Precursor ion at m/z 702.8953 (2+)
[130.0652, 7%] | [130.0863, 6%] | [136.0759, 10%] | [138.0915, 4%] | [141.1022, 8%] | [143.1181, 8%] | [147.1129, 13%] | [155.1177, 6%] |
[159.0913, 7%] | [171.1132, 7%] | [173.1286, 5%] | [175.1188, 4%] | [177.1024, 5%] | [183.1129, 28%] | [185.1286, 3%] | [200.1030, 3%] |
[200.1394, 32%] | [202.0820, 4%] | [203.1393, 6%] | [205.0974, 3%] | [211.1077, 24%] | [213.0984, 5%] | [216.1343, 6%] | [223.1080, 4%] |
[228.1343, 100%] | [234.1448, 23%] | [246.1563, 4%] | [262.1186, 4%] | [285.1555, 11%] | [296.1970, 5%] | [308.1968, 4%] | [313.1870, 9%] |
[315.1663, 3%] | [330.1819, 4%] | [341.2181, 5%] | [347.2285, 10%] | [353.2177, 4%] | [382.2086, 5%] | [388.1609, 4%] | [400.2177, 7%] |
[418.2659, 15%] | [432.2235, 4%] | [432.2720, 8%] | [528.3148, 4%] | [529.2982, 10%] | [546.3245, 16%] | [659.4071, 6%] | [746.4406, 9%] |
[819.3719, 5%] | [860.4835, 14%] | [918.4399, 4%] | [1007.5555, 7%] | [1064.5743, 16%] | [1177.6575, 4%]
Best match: INLGFNSIQALSK (confidence 99%)
Modifications: none; Calculated monoisotopic mass: 1403.7773 Da; Precursor error: -0.9 ppm; Intensity explained: 74%; Bonds covered: 11 of 12; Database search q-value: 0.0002; Precursor neutral mass: 1403.776 Da
Ions assigned:
ion	m/z
y1-NH3	130.0863
int(LG-CO)	143.1181
y1	147.1129
int(LG)	171.1132
int(GF-CO)	177.1024
int(AL)	185.1286
int(QA)	200.1030
a2	200.1394
int(NS)	202.0820
int(GF)	205.0974
b2-NH3	211.1077
y2-H2O	216.1343
b2	228.1343
y2	234.1448
int(FN)	262.1186
int(NLG)	285.1555
int(IQA)	313.1870
int(NSI)	315.1663
b3	341.2181
y3	347.2285
int(SIQA)	400.2177
y4	418.2659
int(NLGF)	432.2235
y5-H2O	528.3148
y5-NH3	529.2982
y5	546.3245
y6	659.4071
y7	746.4406
y8	860.4835
y9	1007.5555
y10	1064.5743
y11	1177.6575

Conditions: The sample analysed here came from Equus caballus. The sample: material: synovial fluid; health: osteoarthritis; extract: ProteoMiner low-abundance protein enrichment, on-bead tryptic digest. Proteins were proteolysed with trypsin. The peptides were measured on Q Exactive.